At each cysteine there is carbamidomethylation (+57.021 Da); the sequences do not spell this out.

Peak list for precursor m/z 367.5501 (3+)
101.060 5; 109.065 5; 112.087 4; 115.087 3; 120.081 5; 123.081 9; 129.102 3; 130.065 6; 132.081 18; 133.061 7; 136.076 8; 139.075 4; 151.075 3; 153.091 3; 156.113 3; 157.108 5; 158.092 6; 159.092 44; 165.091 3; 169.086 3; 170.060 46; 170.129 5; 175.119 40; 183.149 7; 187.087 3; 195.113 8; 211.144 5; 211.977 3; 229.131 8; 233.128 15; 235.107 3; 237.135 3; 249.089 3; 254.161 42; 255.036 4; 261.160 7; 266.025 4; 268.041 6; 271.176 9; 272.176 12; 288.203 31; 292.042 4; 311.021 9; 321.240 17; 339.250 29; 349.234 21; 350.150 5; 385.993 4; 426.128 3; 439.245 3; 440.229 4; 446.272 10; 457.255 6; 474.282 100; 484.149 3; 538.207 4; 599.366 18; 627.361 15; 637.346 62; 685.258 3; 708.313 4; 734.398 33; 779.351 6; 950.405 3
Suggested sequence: RPIPYWIR - firm
Mods: none
Intensity explained: 65%
Bonds covered: 6 of 7
Precursor neutral mass: 1099.628 Da
Order not fixed by the main ion series: R1-P2
Assigned peaks: 112.087 -> immonium R-NH3; 136.076 -> immonium Y; 157.108 -> y1-H2O; 158.092 -> y1-NH3; 159.092 -> immonium W; 175.119 -> y1; 183.149 -> internal-PI-CO; 211.144 -> internal-PI; 229.131 -> y3-NH3^2; 237.135 -> b2-NH3; 254.161 -> b2; 271.176 -> y2-NH3; 288.203 -> y2; 339.250 -> a3; 349.234 -> b3-H2O; 350.150 -> internal-YW; 457.255 -> y3-NH3; 474.282 -> y3; 599.366 -> a5; 627.361 -> b5; 637.346 -> y4; 734.398 -> y5

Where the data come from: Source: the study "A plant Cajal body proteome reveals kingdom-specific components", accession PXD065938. The sample is from Nicotiana benthamiana. The sample: material: leaf; extract: streptavidin-enriched biotinylated proteins; treatment: biotin labelling; method: Q Exactive HF, top7; pooled peak list. The proteins had been digested by trypsin. Peaks come from MaxQuant's processed lists, in which most multiply charged fragments are given as 1+.